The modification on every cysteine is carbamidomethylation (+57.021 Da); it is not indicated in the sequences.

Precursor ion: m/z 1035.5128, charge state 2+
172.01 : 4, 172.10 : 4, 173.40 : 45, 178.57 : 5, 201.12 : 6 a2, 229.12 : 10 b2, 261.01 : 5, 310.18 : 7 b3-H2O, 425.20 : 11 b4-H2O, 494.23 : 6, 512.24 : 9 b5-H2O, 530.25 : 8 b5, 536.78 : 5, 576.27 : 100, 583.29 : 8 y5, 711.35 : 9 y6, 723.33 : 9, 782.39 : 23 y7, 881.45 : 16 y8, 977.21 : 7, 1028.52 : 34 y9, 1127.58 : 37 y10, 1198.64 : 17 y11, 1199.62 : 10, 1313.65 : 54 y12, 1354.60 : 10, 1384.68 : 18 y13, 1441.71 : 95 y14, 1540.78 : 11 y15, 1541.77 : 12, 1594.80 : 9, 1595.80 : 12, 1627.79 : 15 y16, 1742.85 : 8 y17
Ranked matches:
#1 EVVDSVGAN(+0.98)AVFVAQSYTGR (0.98)
Mods: deamidation on N9
Formula: C90H140N24O32
Calculated mass: 2069.0065 Da
Error: +2.2 ppm
Matched intensity: 62%
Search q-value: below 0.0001
Observed mass: 2069.011 Da
Order taken from the database: E1-V2, S16-R20

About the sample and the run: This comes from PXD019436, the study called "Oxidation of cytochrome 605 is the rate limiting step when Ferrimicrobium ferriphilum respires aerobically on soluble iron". The sample was taken from Ferrimicrobium acidiphilum DSM 19497. Conditions of this sample: run type: fraction series; strain: DSM 19497; material: cells; fraction: basic reverse phase fraction 08. The peptides result from digestion with trypsin. Tandem mass spectra were obtained on Orbitrap Fusion by means of HCD fragmentation.